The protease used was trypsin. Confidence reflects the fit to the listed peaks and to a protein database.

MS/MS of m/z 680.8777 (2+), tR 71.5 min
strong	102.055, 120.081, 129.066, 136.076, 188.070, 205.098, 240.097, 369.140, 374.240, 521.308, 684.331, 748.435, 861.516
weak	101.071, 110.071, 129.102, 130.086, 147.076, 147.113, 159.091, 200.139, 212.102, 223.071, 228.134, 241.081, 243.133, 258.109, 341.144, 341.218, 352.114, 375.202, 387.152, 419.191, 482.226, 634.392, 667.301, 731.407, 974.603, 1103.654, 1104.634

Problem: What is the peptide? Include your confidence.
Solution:
* EQELINLFNLK 99%

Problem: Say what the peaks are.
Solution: 147.113 = y1 +K; 374.240 = y3 +NL; 521.308 = y4 +F; 634.392 = y5 +L; 748.435 = y6 +N; 861.516 = y7 +I; 974.603 = y8 +L; 1103.654 = y9 +E; 258.109 = b2 +EQ; 387.152 = b3 +E; 129.102 = y1-H2O; 130.086 = y1-NH3; 731.407 = y6-NH3; 240.097 = b2-H2O; 241.081 = b2-NH3; 369.140 = b3-H2O; 482.226 = b4-H2O; 102.055 = a1; 200.139 = int. IN-CO; 228.134 = int. IN; 243.133 = int. EL; 341.218 = int. LIN; 375.202 = int. NLF; 101.071 = immonium Q; 120.081 = immonium F